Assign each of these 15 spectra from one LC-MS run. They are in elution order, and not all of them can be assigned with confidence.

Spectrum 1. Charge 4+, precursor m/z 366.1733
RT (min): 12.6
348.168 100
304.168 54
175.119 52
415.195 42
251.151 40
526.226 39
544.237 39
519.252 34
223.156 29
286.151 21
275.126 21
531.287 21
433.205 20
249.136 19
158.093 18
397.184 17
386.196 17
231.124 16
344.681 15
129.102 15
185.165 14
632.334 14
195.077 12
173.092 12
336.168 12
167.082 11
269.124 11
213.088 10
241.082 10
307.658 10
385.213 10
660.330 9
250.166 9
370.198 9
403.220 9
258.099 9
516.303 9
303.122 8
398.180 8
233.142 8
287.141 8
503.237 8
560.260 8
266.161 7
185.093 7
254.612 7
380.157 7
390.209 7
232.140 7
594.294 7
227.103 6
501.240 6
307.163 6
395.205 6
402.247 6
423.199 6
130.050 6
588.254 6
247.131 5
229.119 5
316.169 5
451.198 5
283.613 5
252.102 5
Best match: KHHLDGETEEE(-18.01)R
Probability correct: 40%
Next best: KHHLDGETEE(-18.01)ER, probability 30%; KHHLDGETE(-18.01)EER, probability 15%
Annotated peaks (top candidate): {"175.119": "y1 +R", "286.151": "y2 +E(-18.01)", "415.195": "y3 +E", "544.237": "y4 +E", "266.161": "b2 +KH", "403.220": "b3 +H", "516.303": "b4 +L", "316.169": "b5^2+ +D", "344.681": "b6^2+ +G", "158.093": "y1-NH3", "269.124": "y2-NH3", "397.184": "y3-H2O", "526.226": "y4-H2O", "249.136": "b2-NH3", "385.213": "b3-H2O", "386.196": "b3-NH3", "307.163": "b5-H2O^2+", "307.658": "b5-NH3^2+", "336.168": "b6-NH3^2+", "423.199": "int HLDG", "503.237": "int HHLD"}

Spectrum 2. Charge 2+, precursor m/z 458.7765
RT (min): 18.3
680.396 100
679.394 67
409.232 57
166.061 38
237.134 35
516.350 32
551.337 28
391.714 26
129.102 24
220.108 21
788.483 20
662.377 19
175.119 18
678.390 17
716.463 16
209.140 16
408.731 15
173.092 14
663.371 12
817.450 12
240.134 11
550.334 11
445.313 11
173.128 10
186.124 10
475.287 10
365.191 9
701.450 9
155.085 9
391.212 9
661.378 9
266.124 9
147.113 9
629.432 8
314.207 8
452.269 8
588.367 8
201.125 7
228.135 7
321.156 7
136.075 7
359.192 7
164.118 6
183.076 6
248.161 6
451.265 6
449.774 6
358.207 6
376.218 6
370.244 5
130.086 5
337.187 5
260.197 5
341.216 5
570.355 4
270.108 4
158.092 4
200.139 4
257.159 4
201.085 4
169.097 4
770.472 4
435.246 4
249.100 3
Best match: EASLAK(+57.02)IK
Probability correct: 40%
Annotated peaks: {"147.113": "y1 +K", "260.197": "y2 +I", "445.313": "y3 +K(+57.02)", "516.350": "y4 +A", "629.432": "y5 +L", "716.463": "y6 +S", "201.085": "b2 +EA", "129.102": "y1-H2O", "130.086": "y1-NH3", "770.472": "y7-NH3", "183.076": "b2-H2O", "270.108": "b3-H2O", "173.092": "a2", "449.774": "precursor-H2O^2+"}

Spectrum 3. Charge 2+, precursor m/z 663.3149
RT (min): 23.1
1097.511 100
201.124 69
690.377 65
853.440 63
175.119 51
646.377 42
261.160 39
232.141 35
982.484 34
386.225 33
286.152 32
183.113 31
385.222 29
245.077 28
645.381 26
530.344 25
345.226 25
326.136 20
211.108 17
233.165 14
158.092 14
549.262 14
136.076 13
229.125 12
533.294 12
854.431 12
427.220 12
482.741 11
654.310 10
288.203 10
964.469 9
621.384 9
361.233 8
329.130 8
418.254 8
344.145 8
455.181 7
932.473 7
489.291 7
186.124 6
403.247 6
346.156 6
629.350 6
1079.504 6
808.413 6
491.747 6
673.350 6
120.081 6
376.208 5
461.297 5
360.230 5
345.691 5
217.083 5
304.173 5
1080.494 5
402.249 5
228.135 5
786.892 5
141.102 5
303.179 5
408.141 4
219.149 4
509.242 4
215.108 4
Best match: EVDEYC(+57.02)K(+57.02)IGR
Probability correct: 70%
Annotated peaks: {"175.119": "y1 +R", "232.141": "y2 +G", "345.226": "y3 +I", "530.344": "y4 +K(+57.02)", "690.377": "y5 +C(+57.02)", "345.691": "y5^2+", "853.440": "y6 +Y", "427.220": "y6^2+", "982.484": "y7 +E", "491.747": "y7^2+", "1097.511": "y8 +D", "549.262": "y8^2+", "344.145": "b3 +EVD", "158.092": "y1-NH3", "673.350": "y5-NH3", "964.469": "y7-H2O", "482.741": "y7-H2O^2+", "1079.504": "y8-H2O", "1080.494": "y8-NH3", "211.108": "b2-H2O", "326.136": "b3-H2O", "455.181": "b4-H2O", "201.124": "a2", "654.310": "precursor-H2O^2+", "217.083": "int DE-CO", "245.077": "int DE", "346.156": "int C(+57.02)K(+57.02)", "408.141": "int DEY", "136.076": "Imm-Y"}

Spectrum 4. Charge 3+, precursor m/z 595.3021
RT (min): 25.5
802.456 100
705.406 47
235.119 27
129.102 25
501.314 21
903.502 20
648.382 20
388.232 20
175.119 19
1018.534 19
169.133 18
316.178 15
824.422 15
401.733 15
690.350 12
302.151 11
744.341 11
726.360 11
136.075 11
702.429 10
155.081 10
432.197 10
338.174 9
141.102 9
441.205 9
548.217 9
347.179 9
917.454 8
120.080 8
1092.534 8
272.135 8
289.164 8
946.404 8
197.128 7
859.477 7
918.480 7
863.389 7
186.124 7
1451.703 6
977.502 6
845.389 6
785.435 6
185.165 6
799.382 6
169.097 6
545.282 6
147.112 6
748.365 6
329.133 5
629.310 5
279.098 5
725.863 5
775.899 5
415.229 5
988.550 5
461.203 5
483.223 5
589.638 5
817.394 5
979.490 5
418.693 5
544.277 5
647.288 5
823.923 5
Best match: HPVSC(+57.02)K(+57.02)DTPGFIVNR
Probability correct: 75%
Annotated peaks: {"175.119": "y1 +R", "289.164": "y2 +N", "388.232": "y3 +V", "501.314": "y4 +I", "648.382": "y5 +F", "705.406": "y6 +G", "802.456": "y7 +P", "401.733": "y7^2+", "903.502": "y8 +T", "1018.534": "y9 +D", "725.863": "y12^2+ +SC(+57.02)K(+57.02)", "823.923": "y14^2+ +PV", "235.119": "b2 +HP", "441.205": "b7^2+", "748.365": "b13^2+", "272.135": "y2-NH3", "785.435": "y7-NH3", "316.178": "b3-H2O", "863.389": "b7-H2O", "432.197": "b7-H2O^2+", "589.638": "precursor-NH3^3+", "155.081": "int PG", "169.133": "int PV-CO", "197.128": "int PV", "302.151": "int PGF", "548.217": "int SC(+57.02)K(+57.02)D", "629.310": "int PVSC(+57.02)K(+57.02)", "744.341": "int PVSC(+57.02)K(+57.02)D", "120.080": "Imm-F"}

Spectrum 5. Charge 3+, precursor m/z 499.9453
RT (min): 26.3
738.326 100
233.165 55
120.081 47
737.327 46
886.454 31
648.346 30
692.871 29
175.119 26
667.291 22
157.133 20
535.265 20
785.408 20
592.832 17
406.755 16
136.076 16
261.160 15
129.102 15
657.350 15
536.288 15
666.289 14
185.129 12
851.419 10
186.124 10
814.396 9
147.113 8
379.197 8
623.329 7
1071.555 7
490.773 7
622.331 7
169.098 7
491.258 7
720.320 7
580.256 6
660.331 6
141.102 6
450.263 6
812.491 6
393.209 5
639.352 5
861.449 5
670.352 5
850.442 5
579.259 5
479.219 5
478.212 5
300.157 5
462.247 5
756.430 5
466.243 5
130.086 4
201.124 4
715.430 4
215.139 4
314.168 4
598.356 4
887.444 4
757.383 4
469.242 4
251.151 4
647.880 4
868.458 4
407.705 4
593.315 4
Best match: LAELK(+57.02)THIC(+57.02)VTR
Probability correct: 90%
Molecular formula: C64H112N20O19S
Cleavages seen: 9 of 11
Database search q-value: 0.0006
Annotated peaks: {"175.119": "y1 +R", "535.265": "y4 +C(+57.02)VT", "648.346": "y5 +I", "785.408": "y6 +H", "393.209": "y6^2+", "886.454": "y7 +T", "1071.555": "y8 +K(+57.02)", "536.288": "y8^2+", "592.832": "y9^2+ +L", "657.350": "y10^2+ +E", "692.871": "y11^2+ +A", "462.247": "y11^3+", "185.129": "b2 +LA", "314.168": "b3 +E", "868.458": "y7-H2O", "157.133": "a2"}

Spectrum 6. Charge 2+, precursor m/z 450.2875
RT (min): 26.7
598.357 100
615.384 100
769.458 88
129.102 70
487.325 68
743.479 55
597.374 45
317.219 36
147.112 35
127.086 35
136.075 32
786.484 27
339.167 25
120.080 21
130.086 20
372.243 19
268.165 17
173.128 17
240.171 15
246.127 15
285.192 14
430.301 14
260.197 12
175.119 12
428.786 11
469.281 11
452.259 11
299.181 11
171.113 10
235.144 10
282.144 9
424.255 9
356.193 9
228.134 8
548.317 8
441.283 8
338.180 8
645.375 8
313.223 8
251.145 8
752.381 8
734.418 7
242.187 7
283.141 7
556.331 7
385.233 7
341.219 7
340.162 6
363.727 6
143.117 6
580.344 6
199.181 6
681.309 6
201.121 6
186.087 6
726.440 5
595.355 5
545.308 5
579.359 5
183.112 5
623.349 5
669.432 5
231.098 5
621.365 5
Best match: (+43.01)-IKQGLGLK
Probability correct: 60%
Next best: IK(+43.01)QGLGLK, probability 30%
Annotated peaks (top candidate): {"147.112": "y1 +K", "260.197": "y2 +L", "317.219": "y3 +G", "430.301": "y4 +L", "487.325": "y5 +G", "615.384": "y6 +Q", "743.479": "y7 +K", "372.243": "y7^2+", "285.192": "b2 +(+43.01)-IK", "130.086": "y1-NH3", "242.187": "y2-H2O", "598.357": "y6-NH3", "363.727": "y7-NH3^2+", "268.165": "b2-NH3", "452.259": "b4-H2O", "623.349": "b6-NH3", "129.102": "a1", "441.283": "precursor-H2O^2+", "143.117": "int GL-CO", "171.113": "int GL", "186.087": "int QG", "228.134": "int GLG", "341.219": "int GLGL", "356.193": "int QGLG"}

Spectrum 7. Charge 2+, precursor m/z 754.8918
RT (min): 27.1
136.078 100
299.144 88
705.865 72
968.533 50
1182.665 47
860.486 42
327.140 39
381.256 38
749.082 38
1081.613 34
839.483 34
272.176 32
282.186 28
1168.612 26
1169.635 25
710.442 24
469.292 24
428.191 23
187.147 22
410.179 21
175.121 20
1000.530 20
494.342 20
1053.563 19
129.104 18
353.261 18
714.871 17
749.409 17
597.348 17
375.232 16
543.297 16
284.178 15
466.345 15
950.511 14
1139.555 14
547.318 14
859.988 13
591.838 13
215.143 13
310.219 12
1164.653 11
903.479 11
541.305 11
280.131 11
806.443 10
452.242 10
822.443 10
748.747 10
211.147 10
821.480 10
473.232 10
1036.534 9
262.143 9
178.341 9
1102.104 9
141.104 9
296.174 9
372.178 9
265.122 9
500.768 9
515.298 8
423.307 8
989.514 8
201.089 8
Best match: YYTLEEIQK(+57.02)HK
Probability correct: 75%
Annotated peaks: {"284.178": "y2 +HK", "469.292": "y3 +K(+57.02)", "597.348": "y4 +Q", "710.442": "y5 +I", "839.483": "y6 +E", "968.533": "y7 +E", "1081.613": "y8 +L", "541.305": "y8^2+", "1182.665": "y9 +T", "591.838": "y9^2+", "327.140": "b2 +YY", "428.191": "b3 +T", "129.104": "y1-H2O", "821.480": "y6-H2O", "822.443": "y6-NH3", "950.511": "y7-H2O", "1164.653": "y9-H2O", "410.179": "b3-H2O", "299.144": "a2", "473.232": "int TLEE", "136.078": "Imm-Y"}

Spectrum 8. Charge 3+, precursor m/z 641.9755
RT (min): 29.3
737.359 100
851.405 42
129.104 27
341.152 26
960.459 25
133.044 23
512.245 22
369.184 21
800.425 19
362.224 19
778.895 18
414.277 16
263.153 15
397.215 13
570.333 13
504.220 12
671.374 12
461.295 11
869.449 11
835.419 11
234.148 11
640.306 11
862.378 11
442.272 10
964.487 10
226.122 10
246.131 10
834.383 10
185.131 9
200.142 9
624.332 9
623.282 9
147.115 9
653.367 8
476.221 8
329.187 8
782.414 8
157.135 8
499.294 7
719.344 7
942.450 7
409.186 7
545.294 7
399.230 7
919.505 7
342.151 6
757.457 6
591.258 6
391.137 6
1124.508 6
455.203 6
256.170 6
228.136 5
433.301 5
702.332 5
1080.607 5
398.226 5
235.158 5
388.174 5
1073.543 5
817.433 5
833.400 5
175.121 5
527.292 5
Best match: AKELGATEC(+57.02)INPQDYSK
Probability correct: 99%
Molecular formula: C81H130N22O30S
Cleavages seen: 14 of 16
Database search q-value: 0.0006
Annotated peaks: {"147.115": "y1 +K", "234.148": "y2 +S", "397.215": "y3 +Y", "512.245": "y4 +D", "640.306": "y5 +Q", "737.359": "y6 +P", "369.184": "y6^2+", "851.405": "y7 +N", "964.487": "y8 +I", "200.142": "b2 +AK", "329.187": "b3 +E", "442.272": "b4 +L", "499.294": "b5 +G", "570.333": "b6 +A", "800.425": "b8 +TE", "960.459": "b9 +C(+57.02)", "1073.543": "b10 +I", "129.104": "y1-H2O", "719.344": "y6-H2O", "653.367": "b7-H2O", "782.414": "b8-H2O", "942.450": "b9-H2O", "414.277": "a4", "226.122": "int PQ", "228.136": "int IN", "341.152": "int PQD", "391.137": "int TEC(+57.02)", "504.220": "int TEC(+57.02)I", "133.044": "Imm-C(cam)"}

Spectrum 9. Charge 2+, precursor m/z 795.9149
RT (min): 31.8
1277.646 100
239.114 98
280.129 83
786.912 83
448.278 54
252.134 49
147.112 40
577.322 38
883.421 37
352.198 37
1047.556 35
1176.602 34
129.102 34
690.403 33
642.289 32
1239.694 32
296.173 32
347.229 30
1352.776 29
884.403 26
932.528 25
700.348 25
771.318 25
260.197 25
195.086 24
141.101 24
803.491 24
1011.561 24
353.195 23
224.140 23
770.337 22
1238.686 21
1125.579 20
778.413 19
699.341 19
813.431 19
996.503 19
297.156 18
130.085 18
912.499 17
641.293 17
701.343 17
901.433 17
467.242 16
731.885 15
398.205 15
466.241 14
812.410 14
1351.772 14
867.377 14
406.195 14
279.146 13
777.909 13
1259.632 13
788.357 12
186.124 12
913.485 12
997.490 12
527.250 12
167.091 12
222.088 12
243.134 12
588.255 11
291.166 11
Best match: QK(+57.02)TEDELLETSLK
Probability correct: 75%
Annotated peaks: {"147.112": "y1 +K", "260.197": "y2 +L", "347.229": "y3 +S", "448.278": "y4 +T", "577.322": "y5 +E", "690.403": "y6 +L", "803.491": "y7 +L", "932.528": "y8 +E", "1047.556": "y9 +D", "1176.602": "y10 +E", "1277.646": "y11 +T", "731.885": "y12^2+ +K(+57.02)", "901.433": "b7", "129.102": "y1-H2O", "130.085": "y1-NH3", "1259.632": "y11-H2O", "296.173": "b2-H2O", "297.156": "b2-NH3", "398.205": "b3-NH3", "527.250": "b4-NH3", "641.293": "b5-H2O", "770.337": "b6-H2O", "771.318": "b6-NH3", "883.421": "b7-H2O", "884.403": "b7-NH3", "996.503": "b8-H2O", "997.490": "b8-NH3", "786.912": "precursor-H2O^2+", "243.134": "int EL"}

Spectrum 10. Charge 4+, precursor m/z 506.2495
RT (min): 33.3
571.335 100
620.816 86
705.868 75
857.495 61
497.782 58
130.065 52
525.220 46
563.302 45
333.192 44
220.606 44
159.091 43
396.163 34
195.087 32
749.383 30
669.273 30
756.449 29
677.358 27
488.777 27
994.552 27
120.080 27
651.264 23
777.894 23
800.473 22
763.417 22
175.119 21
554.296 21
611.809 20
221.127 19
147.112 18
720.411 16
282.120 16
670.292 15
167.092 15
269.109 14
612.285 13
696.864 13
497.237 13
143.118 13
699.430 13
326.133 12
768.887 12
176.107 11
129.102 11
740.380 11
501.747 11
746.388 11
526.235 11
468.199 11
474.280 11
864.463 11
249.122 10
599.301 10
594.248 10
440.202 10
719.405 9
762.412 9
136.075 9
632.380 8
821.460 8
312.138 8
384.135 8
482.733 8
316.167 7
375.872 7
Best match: HGSWGSGLDMHTK(+57.02)PWIR
Probability correct: 65%
Next best: HGSWGSGLDMH(+57.02)TKPWIR, probability 5%
Annotated peaks (top candidate): {"175.119": "y1 +R", "474.280": "y3 +WI", "571.335": "y4 +P", "756.449": "y5 +K(+57.02)", "857.495": "y6 +T", "994.552": "y7 +H", "497.782": "y7^2+", "563.302": "y8^2+ +M", "375.872": "y8^3+", "620.816": "y9^2+ +D", "677.358": "y10^2+ +L", "705.868": "y11^2+ +G", "749.383": "y12^2+ +S", "777.894": "y13^2+ +G", "195.087": "b2 +HG", "282.120": "b3 +S", "468.199": "b4 +W", "525.220": "b5 +G", "669.273": "b7 +SG", "488.777": "y7-H2O^2+", "554.296": "y8-H2O^2+", "611.809": "y9-H2O^2+", "696.864": "y11-H2O^2+", "740.380": "y12-H2O^2+", "768.887": "y13-H2O^2+", "651.264": "b7-H2O", "326.133": "b7-H2O^2+", "167.092": "a2", "440.202": "a4", "501.747": "precursor-H2O^4+", "269.109": "int MH", "384.135": "int DMH", "159.091": "Imm-W"}

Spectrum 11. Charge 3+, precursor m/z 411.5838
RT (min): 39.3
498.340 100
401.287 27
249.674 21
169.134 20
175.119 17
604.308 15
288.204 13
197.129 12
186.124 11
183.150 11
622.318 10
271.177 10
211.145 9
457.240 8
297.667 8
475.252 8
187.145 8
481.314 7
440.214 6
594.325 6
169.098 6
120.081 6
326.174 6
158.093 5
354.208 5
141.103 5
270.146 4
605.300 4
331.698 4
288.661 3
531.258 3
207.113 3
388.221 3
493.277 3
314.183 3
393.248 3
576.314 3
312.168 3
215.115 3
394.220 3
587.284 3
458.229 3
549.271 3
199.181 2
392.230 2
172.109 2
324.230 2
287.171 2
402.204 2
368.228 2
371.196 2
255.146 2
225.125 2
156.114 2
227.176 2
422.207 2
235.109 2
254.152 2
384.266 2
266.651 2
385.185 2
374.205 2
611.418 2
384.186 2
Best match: (+57.02)-TTKSFLPLLR
Probability correct: 40%
Next best: TTK(+57.02)SFLPLLR, probability 35%
Annotated peaks (top candidate): {"175.119": "y1 +R", "288.204": "y2 +L", "401.287": "y3 +L", "498.340": "y4 +P", "249.674": "y4^2+", "611.418": "y5 +L", "388.221": "b3 +(+57.02)-TTK", "475.252": "b4 +S", "622.318": "b5 +F", "158.093": "y1-NH3", "271.177": "y2-NH3", "481.314": "y4-NH3", "371.196": "b3-NH3", "457.240": "b4-H2O", "458.229": "b4-NH3", "604.308": "b5-H2O", "594.325": "a5", "183.150": "int LP-CO", "199.181": "int LL-CO", "207.113": "int SF-CO", "211.145": "int LP", "227.176": "int LL", "235.109": "int SF", "324.230": "int LPL", "120.081": "Imm-F"}

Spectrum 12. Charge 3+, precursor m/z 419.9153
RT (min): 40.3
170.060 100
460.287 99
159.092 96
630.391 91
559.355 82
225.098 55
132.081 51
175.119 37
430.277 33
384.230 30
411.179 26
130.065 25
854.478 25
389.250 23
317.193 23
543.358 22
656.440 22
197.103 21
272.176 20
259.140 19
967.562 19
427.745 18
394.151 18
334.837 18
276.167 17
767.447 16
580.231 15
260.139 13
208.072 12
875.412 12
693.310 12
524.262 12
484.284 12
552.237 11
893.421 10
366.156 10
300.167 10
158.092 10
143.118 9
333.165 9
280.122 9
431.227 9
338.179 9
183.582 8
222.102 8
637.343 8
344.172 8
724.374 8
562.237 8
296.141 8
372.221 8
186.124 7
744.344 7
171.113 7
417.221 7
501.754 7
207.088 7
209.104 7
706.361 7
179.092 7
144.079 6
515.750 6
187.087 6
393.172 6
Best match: TWEK(+57.02)LLLAAR
Probability correct: 60%
Next best: (+57.02)-TWEKLLLAAR, probability 10%
Annotated peaks (top candidate): {"175.119": "y1 +R", "317.193": "y3 +AA", "430.277": "y4 +L", "543.358": "y5 +L", "656.440": "y6 +L", "158.092": "y1-NH3", "300.167": "y3-NH3", "260.139": "a2", "159.092": "Imm-W"}

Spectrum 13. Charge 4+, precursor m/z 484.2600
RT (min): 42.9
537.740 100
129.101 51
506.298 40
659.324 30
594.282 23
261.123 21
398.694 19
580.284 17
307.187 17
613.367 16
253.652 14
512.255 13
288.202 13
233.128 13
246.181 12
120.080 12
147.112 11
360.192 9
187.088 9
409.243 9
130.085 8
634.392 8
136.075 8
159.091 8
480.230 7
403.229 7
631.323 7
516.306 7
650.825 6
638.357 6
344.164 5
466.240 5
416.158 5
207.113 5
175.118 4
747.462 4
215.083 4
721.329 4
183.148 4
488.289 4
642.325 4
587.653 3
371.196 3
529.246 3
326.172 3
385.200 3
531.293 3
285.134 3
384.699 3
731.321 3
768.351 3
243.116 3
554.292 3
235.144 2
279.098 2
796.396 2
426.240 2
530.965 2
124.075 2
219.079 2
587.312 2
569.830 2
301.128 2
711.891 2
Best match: M(+15.99)LT(-18.01)PAFHYDILKPYVK
Probability correct: 85%
Molecular formula: C94H140N20O22S
Cleavages seen: 13 of 15
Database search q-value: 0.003
Annotated peaks: {"147.112": "y1 +K", "246.181": "y2 +V", "409.243": "y3 +Y", "506.298": "y4 +P", "253.652": "y4^2+", "634.392": "y5 +K", "569.830": "y9^2+", "638.357": "y10^2+ +H", "711.891": "y11^2+ +F", "530.965": "y13^3+ +PA", "261.123": "b2 +M(+15.99)L", "344.164": "b3 +T(-18.01)", "512.255": "b5 +PA", "659.324": "b6 +F", "398.694": "b7^2+ +H", "480.230": "b8^2+ +Y", "537.740": "b9^2+ +D", "594.282": "b10^2+ +I", "650.825": "b11^2+ +L", "129.101": "y1-H2O", "130.085": "y1-NH3", "488.289": "y4-H2O", "243.116": "b2-H2O", "233.128": "a2", "631.323": "a6", "279.098": "int YD", "285.134": "int FH", "301.128": "int HY", "360.192": "int PYV", "416.158": "int HYD", "120.080": "Imm-F", "136.075": "Imm-Y"}

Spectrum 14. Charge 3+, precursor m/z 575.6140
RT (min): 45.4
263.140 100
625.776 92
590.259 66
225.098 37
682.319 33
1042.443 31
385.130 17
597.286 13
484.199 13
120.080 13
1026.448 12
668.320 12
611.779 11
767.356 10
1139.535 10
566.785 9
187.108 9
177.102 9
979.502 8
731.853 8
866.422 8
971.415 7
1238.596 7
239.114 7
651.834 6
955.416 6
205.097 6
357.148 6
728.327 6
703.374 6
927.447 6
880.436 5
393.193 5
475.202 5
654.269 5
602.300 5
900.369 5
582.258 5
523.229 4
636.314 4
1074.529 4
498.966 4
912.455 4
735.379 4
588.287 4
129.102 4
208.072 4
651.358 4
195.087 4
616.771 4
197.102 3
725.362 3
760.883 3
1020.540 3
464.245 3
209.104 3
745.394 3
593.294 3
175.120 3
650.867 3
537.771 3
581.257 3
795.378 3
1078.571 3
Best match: SHC(+57.02)VLMGDAAHAIVPF
Probability correct: 99%
Molecular formula: C76H117N21O21S2
Cleavages seen: 12 of 15
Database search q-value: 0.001
Annotated peaks: {"263.140": "y2 +PF", "225.098": "b2 +SH", "385.130": "b3 +C(+57.02)", "484.199": "b4 +V", "597.286": "b5 +L", "728.327": "b6 +M", "900.369": "b8 +GD", "971.415": "b9 +A", "1042.443": "b10 +A", "590.259": "b11^2+ +H", "625.776": "b12^2+ +A", "682.319": "b13^2+ +I", "731.853": "b14^2+ +V", "979.502": "y10-H2O", "581.257": "b11-H2O^2+", "616.771": "b12-H2O^2+", "197.102": "a2", "209.104": "int AH", "120.080": "Imm-F"}

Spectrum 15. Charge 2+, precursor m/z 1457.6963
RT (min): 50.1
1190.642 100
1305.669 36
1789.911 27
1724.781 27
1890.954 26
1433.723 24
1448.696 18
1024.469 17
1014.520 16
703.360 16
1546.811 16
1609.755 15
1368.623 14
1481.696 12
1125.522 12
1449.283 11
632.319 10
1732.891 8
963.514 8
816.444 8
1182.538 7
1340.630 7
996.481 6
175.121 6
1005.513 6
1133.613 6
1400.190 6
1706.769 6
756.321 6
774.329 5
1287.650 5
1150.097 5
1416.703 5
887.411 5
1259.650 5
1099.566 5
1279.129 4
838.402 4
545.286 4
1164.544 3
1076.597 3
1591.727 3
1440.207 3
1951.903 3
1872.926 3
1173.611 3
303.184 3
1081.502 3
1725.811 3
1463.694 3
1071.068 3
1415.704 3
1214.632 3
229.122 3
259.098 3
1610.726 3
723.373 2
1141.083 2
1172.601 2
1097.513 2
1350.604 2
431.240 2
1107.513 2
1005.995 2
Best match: DLEEETGLHTGWIQN(+0.98)GGLFIASNQQR
Probability correct: 99%
Molecular formula: C126H192N36O44
Cleavages seen: 25 of 25
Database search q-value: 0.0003
Annotated peaks: {"175.121": "y1 +R", "303.184": "y2 +Q", "431.240": "y3 +Q", "545.286": "y4 +N", "632.319": "y5 +S", "703.360": "y6 +A", "816.444": "y7 +I", "963.514": "y8 +F", "1076.597": "y9 +L", "1133.613": "y10 +G", "1190.642": "y11 +G", "1305.669": "y12 +N(+0.98)", "1433.723": "y13 +Q", "1546.811": "y14 +I", "1732.891": "y15 +W", "1789.911": "y16 +G", "1890.954": "y17 +T", "1014.520": "y18^2+ +H", "1071.068": "y19^2+ +L", "1099.566": "y20^2+ +G", "1150.097": "y21^2+ +T", "1214.632": "y22^2+ +E", "1279.129": "y23^2+ +E", "1400.190": "y25^2+ +LE", "229.122": "b2 +DL", "774.329": "b7", "887.411": "b8 +L", "1024.469": "b9 +H", "1125.522": "b10 +T", "1182.538": "b11 +G", "1368.623": "b12 +W", "1481.696": "b13 +I", "1609.755": "b14 +Q", "1724.781": "b15 +N(+0.98)", "1951.903": "b18 +GGL", "1173.611": "y11-NH3", "1287.650": "y12-H2O", "1415.704": "y13-H2O", "1416.703": "y13-NH3", "1872.926": "y17-H2O", "1005.513": "y18-H2O^2+", "1005.995": "y18-NH3^2+", "1141.083": "y21-H2O^2+", "756.321": "b7-H2O", "1107.513": "b10-H2O", "1164.544": "b11-H2O", "1350.604": "b12-H2O", "1463.694": "b13-H2O", "1591.727": "b14-H2O", "1706.769": "b15-H2O", "1340.630": "a12", "1448.696": "precursor-H2O^2+"}

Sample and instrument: The sample under study is from Mus musculus. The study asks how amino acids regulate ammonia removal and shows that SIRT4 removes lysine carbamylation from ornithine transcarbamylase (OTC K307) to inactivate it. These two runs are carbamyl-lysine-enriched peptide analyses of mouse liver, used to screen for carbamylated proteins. Experimental condition: material: liver; extract: carbamyl-lysine peptide immunoenrichment. Proteins were subjected to digestion with trypsin. Acquired on Orbitrap Fusion Lumos with HCD.